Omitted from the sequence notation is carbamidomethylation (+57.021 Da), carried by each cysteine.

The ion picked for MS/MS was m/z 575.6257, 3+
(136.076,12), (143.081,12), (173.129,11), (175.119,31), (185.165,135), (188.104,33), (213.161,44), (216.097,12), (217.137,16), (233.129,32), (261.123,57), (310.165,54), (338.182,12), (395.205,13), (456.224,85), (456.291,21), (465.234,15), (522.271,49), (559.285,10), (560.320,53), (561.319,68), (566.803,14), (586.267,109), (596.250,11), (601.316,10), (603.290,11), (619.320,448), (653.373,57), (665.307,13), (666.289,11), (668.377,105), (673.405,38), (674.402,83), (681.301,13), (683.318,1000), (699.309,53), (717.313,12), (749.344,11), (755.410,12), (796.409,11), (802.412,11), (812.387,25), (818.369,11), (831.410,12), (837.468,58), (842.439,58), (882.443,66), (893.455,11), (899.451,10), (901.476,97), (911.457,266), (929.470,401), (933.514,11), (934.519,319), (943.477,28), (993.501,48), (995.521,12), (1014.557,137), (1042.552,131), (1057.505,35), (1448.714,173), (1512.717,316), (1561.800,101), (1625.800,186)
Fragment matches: 175.119: y1 +R | 338.182: y2 +Y | 586.267: y4 +TM(ox) | 683.318: y5 +P | 796.409: y6 +L | 1057.505: y9 +SSS | 1512.717: y13 | 1625.800: y14 +L | 213.161: b2 +VL | 456.291: b4 +SR | 668.377: b6 +PN(deam) | 755.410: b7 +S | 842.439: b8 +S | 929.470: b9 +S | 465.234: b9²⁺ | 1042.552: b10 +L | 522.271: y4-CH4SO | 619.320: y5-CH4SO | 665.307: y5-H2O | 666.289: y5-NH3 | 993.501: y9-CH4SO | 1448.714: y13-CH4SO | 1561.800: y14-CH4SO | 911.457: b9-H2O | 456.224: b9-H2O²⁺ | 185.165: a2 | 901.476: a9 | 1014.557: a10 | 136.076: immonium Y
Potential peptides:
1. VLSRPN(deam)SSSLPTM(ox)YR [high]
Modified residues: deamidation on N6 and oxidation on M13; Chemical formula: C73H121N21O25S; Theoretical neutral mass: 1723.8563 Da; Error: -0.6 ppm; Source protein: Prohibitin (LOC113495703, A0A7E5VQE8); Organism: Trichoplusia ni; Precursor neutral mass: 1723.855 Da; Stretches of unproven order: S3-R4, P5-N6, T12-M13

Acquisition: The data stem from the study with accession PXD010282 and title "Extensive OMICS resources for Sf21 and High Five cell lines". Organisms in this study: Spodoptera frugiperda and Trichoplusia ni. Recorded for this sample: strain: High Five; material: cells; extract: tryptic peptides, high pH reversed-phase prefractionated; method: MaxQuant Andromeda peak list, HCD FTMS. Protease used: trypsin. Processing: isotope clusters collapsed and converted to charge 1; other peaks left as measured.